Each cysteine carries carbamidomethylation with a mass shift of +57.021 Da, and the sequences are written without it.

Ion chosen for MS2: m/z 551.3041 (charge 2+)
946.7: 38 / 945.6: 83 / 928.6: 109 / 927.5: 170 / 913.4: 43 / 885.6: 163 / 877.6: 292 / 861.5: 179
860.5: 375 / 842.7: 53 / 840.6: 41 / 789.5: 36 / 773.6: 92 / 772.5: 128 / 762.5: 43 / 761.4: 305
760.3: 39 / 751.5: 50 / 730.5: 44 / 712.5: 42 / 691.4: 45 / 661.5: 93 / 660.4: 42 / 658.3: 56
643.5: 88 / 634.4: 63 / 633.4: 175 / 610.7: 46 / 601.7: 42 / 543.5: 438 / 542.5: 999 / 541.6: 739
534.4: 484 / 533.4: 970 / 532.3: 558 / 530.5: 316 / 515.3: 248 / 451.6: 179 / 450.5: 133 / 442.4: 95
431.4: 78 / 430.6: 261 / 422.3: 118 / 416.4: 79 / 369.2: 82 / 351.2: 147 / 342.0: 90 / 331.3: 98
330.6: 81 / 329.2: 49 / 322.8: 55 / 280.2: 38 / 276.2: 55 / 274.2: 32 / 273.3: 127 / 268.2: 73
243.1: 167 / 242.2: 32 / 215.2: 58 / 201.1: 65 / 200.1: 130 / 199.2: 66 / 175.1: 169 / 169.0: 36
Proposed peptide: AQIEDTLRR
How sure: 85%
Alternatives: QLSDVERVR (prob. 10%)
More than one peptide fits the precursor and some of the fragments.
Modifications: none
Formula: C45H80N16O16
Monoisotopic mass: 1100.5938 Da
Matched intensity: 20%
Bond coverage: 7 of 8
Neutral mass: 1100.594 Da
Matched peaks, taking the likeliest candidate: 175.1: y1, 200.1: b2, 273.3: y4++, 331.3: y2, 442.4: b4, 542.5: prec-H2O++, 658.3: b6, 660.4: y5, 789.5: y6, 927.5: b8, 928.6: b8 13C

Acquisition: Species in the dataset: Homo sapiens and Mus musculus. The study asks how polyglutamine-expanded huntingtin disrupts translation, leading to ribosome pausing, collisions and eIF5A depletion in Huntington's disease models. Proteomics was done on isolated polysomes, including RNase-digested polysomes, and on detergent-resistant aggregate fractions from HD mouse brain and cultured cells. Sample conditions: method: CID, ion trap MS/MS peak list (MaxQuant). The protein sample was treated with trypsin for digestion. Fragment masses are of low resolution, good to about 0.5 m/z.